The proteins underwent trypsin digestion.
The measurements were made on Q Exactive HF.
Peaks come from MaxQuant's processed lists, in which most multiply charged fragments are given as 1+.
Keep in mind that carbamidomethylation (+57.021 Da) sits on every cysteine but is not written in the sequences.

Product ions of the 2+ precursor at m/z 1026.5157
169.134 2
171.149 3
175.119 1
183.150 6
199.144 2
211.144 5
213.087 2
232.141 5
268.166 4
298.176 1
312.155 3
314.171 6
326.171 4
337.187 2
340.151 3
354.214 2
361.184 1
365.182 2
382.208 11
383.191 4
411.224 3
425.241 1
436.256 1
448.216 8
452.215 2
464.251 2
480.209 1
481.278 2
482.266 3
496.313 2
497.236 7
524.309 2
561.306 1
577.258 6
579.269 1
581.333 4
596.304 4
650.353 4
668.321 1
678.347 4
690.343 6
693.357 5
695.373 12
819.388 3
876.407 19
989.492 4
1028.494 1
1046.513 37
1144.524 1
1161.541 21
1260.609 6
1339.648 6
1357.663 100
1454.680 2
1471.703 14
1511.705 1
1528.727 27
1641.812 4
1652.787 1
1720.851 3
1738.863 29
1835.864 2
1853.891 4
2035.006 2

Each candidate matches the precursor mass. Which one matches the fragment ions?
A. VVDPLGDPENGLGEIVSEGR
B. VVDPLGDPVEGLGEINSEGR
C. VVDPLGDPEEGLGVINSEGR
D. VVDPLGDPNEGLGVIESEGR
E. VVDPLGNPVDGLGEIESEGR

E (VVDPLGNPVDGLGEIESEGR).

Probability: 99%
Fragment matches:
  175.119 y1
  232.141 y2
  361.184 y3
  448.216 y4
  577.258 y5
  690.343 y6
  819.388 y7
  876.407 y8
  989.492 y9
  1046.513 y10
  1161.541 y11
  1260.609 y12
  1357.663 y13
  1471.703 y14
  1528.727 y15
  1641.812 y16
  1738.863 y17
  1853.891 y18
  199.144 b2
  314.171 b3
  411.224 b4
  524.309 b5
  581.333 b6
  695.373 b7
  1028.494 y10-H2O
  1144.524 y11-NH3
  1339.648 y13-H2O
  1454.680 y14-NH3
  1511.705 y15-NH3
  1720.851 y17-H2O
  678.347 b7-NH3
  171.149 a2
  496.313 a5
  183.150 int PL-CO
  211.144 int PL
  213.087 int DP
  268.166 int PLG
  312.155 int VDP
  326.171 int DPL
  382.208 int PLGN
  383.191 int DPLG
  425.241 int VDPL